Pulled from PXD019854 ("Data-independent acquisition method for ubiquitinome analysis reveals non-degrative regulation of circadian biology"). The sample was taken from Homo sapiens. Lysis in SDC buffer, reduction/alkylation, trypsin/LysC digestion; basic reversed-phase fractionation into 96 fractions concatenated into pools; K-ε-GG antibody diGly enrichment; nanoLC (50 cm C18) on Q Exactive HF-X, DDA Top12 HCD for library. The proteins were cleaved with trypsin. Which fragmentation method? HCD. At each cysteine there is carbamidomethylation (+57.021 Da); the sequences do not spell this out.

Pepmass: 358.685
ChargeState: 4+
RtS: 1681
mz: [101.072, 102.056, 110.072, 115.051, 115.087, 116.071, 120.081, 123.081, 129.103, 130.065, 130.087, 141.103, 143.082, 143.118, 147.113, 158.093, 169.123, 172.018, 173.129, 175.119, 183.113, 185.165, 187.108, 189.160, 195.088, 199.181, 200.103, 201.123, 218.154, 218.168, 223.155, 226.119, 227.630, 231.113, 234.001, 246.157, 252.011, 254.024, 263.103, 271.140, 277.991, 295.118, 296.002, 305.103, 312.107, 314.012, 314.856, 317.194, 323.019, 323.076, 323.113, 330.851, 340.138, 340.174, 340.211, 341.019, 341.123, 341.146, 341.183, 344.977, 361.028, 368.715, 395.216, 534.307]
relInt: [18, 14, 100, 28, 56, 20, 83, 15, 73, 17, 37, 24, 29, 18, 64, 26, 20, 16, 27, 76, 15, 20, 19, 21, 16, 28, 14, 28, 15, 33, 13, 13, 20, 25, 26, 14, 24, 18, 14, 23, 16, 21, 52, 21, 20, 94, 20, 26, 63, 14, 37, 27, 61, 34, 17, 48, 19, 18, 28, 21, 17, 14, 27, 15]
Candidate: AAQFDVVK(+114.04)HM(+15.99)R [0.85]
Calculated monoisotopic mass: 1430.7089 Da; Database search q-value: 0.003; Source protein: DNA-directed RNA polymerase III subunit RPC2 (POLR3B, Q9NW08); Residues: 397-407; Species: Homo sapiens; Neutral mass: 1430.711 Da; Residues the ladder does not order: F4-M10
Annotated peaks: 110.07 immonium H, 120.08 immonium F, 175.12 y1, 115.09 a2, 143.08 b2, 395.22 y3-CH4SO, 158.09 y1-NH3, 271.14 b3, 101.07 immonium Q